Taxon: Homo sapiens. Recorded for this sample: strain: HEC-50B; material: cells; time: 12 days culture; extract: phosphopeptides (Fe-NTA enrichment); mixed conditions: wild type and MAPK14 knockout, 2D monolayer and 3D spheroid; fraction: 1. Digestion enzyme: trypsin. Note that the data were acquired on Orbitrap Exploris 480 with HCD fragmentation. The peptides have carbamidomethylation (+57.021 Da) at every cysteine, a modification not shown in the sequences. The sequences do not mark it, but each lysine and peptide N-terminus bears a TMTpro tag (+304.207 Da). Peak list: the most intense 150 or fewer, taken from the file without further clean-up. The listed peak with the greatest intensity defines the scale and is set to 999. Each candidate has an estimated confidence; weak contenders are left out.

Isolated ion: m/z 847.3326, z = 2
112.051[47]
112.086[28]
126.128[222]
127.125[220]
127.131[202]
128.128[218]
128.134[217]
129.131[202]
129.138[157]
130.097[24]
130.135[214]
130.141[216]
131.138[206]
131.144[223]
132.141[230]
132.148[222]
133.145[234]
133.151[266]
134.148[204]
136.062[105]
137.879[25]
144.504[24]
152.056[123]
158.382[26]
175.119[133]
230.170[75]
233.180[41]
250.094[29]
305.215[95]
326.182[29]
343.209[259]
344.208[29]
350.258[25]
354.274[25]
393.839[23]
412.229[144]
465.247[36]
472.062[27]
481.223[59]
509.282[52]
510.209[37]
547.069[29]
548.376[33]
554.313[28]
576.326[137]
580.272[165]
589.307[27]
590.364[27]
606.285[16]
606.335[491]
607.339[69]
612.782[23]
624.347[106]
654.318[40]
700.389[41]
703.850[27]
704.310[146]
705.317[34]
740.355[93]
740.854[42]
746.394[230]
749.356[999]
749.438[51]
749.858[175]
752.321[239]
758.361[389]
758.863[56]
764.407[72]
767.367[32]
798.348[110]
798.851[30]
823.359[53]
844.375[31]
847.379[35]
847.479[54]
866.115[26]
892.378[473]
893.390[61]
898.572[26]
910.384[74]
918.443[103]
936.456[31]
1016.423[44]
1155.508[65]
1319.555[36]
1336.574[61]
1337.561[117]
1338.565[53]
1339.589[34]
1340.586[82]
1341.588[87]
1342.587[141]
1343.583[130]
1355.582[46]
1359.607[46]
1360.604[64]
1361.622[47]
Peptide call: CDGDAS[+79.9663]PPS[+79.9663]PAR
Probability: 99%
Formula: C56[13C]7H103N17[15N]2O29P2S | Monoisotopic mass: 1692.6541 Da | Share of listed intensity explained: 57% | Protein: Histone RNA hairpin-binding protein (SLBP, Q14493) | Residues: 15-26 | Taxon: Homo sapiens | Precursor neutral mass: 1692.651 Da | Order not shown by the fragments: G3-D4, P10-A11
Peak labels:
mz,ion
175.119,y1
343.209,y3
510.209,y4
704.310,y6
465.247,b1
580.272,b2
752.321,b4
823.359,b5
326.182,y3-NH3
412.229,y4-H3PO4
509.282,y5-H3PO4
606.335,y6-H3PO4
844.375,y8-H3PO4
1016.423,y10-H3PO4
892.378,b6-H3PO4
798.348,precursor-H3PO4++
112.086,imm(R-NH3)
305.215,intact tag
126.128,reporter
127.125,reporter
127.131,reporter
128.128,reporter
128.134,reporter
129.131,reporter
129.138,reporter
130.135,reporter
130.141,reporter
131.138,reporter
131.144,reporter
132.141,reporter
132.148,reporter
133.145,reporter
133.151,reporter
134.148,reporter
607.339,y6-H3PO4 isotope
705.317,y6 isotope
798.851,precursor-H3PO4++ isotope
893.390,b6-H3PO4 isotope